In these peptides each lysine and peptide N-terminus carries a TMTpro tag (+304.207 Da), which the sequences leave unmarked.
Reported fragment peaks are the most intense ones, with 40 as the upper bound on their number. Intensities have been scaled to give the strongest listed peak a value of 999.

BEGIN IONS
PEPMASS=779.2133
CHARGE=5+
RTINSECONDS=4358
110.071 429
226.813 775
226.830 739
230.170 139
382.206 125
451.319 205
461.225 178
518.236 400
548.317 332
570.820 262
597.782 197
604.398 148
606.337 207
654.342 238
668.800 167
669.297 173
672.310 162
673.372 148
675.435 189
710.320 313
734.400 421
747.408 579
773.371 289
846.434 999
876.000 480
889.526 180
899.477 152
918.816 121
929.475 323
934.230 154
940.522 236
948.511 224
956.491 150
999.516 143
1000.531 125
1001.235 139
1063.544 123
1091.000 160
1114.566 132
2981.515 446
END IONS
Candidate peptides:
* SLVAVDHNAHVEDPSHEGVKVDAITDYLPR | very likely
Modified residues: only the fixed ones | Chemical formula: C159[13C]14H273N43[15N]4O54 | Calculated mass: 3891.0412 Da | Error: -2.8 ppm | Explained intensity: 42% | From protein: Uncharacterized protein (Bd2356, Q6MKN2) | Organism: Bdellovibrio bacteriovorus | Order taken from the database: S1-V3, V5-D6, H7-N8, H10-D13, P14-H16, G18-V21, A23-D26, Y27-R30
Peak labels: [(110.07, "immonium H"), (548.32, "y4"), (570.82, "b8^2"), (604.40, "b3"), (606.34, "b9^2"), (675.44, "b4"), (734.40, "y17^3"), (846.43, "b13^2"), (876.00, "y13^2"), (889.53, "b6"), (929.48, "b15-H2O^2"), (940.52, "y14^2"), (948.51, "y8"), (1000.53, "y15-NH3^2"), (1063.54, "y9")]

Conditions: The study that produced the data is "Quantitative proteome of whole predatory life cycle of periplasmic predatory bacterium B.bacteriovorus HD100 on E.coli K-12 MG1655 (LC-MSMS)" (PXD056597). The analysed material came from Bdellovibrio bacteriovorus HD100. Conditions of this sample: strain: HD100 and K-12 MG1655; material: cell pellet; genotype: wild type; medium: Ca/HEPES buffer. Peptides were produced with trypsin as the protease. Mass spectrometer: Orbitrap Fusion Lumos.